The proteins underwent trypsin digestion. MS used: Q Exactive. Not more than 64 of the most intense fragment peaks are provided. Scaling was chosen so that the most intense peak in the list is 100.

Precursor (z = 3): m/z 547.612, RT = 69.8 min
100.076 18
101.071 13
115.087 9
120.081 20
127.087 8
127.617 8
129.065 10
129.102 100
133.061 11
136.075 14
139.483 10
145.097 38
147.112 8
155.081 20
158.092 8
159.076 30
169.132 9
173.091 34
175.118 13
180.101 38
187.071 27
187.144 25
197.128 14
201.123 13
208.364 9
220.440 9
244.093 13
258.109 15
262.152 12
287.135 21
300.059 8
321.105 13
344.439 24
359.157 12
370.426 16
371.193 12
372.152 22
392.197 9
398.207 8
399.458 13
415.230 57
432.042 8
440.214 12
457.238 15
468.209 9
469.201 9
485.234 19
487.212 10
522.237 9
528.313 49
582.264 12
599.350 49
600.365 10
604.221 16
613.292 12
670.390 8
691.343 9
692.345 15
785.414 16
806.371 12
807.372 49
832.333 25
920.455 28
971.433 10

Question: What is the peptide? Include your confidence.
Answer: AGDQIQSGVDAAIKPGN, 0.99

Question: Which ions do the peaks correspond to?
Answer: a2 at 101.071, b2 at 129.065, y1 at 133.061, b3 at 244.093, int(DAA) at 258.109, y3 at 287.135, int(SGVD) at 359.157, int(DAAI) at 371.193, b4 at 372.152, y4-NH3 at 398.207, y4 at 415.230, a5 at 457.238, b5-NH3 at 468.209, b5 at 485.234, y5 at 528.313, y6 at 599.350, b6 at 613.292, y7 at 670.390, y8 at 785.414, b10 at 971.433

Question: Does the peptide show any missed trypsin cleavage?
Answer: Count: 0.

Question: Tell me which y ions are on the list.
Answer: y1, y3, y4, y5, y6, y7 and y8.

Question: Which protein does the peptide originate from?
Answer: Large ribosomal subunit protein uL2 (rplB, P60424, Escherichia coli), residues 112 to 128.